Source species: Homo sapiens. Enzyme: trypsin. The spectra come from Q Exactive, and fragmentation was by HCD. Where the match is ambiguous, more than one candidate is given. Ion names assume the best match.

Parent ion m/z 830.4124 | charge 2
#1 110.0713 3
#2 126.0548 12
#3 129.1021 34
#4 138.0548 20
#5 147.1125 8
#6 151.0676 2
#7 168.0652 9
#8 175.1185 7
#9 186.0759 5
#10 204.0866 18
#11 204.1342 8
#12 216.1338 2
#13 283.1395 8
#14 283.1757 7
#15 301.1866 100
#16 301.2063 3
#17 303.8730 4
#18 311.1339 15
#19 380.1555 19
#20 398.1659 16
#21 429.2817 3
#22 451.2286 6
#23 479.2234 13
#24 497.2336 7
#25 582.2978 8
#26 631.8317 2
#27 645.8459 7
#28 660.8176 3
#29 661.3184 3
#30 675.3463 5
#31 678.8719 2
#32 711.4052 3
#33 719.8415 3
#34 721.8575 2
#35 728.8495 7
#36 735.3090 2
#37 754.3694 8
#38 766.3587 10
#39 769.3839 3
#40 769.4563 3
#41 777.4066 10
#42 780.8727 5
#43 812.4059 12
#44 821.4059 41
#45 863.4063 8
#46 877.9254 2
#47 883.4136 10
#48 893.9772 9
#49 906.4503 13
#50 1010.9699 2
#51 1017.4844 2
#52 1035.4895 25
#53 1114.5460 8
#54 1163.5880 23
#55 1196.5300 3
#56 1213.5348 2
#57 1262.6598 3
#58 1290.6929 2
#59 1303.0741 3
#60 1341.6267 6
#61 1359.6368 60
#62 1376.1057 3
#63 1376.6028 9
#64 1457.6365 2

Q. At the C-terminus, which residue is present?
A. It is lysine (K).

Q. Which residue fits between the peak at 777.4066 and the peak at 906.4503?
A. The residue matching the gap of 129.0437 is glutamate (E), residue mass 129.0426.

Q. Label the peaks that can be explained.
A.
y1 +K: 147.1125
y2 +G: 204.1342
y3 +P: 301.1866
y4 +K: 429.2817
y8: 777.4066
y9 +E: 906.4503
y10 +E: 1035.4895
y11 +K: 1163.5880
y11++: 582.2978
y12 +V: 1262.6598
y12++: 631.8317
y13++ +S: 675.3463
b4: 311.1339
b5 +S: 398.1659
b6 +V: 497.2336
b8 +KE: 754.3694
b9 +E: 883.4136
b14: 1359.6368
b15++ +P: 728.8495
y1-H2O: 129.1021
y3-H2O: 283.1757
y10-H2O: 1017.4844
b5-H2O: 380.1555
b6-H2O: 479.2234
b13-H2O: 1213.5348
b14-H2O: 1341.6267
b15-H2O++: 719.8415
a4: 283.1395
prec-H2O++: 821.4059
internal SK: 216.1338

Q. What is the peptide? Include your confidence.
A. (pyro)-QAGASVKEESSSSKPGK
How sure: near certain

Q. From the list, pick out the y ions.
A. y1, y2, y3, y4, y8, y9, y10, y11, y12 and y13.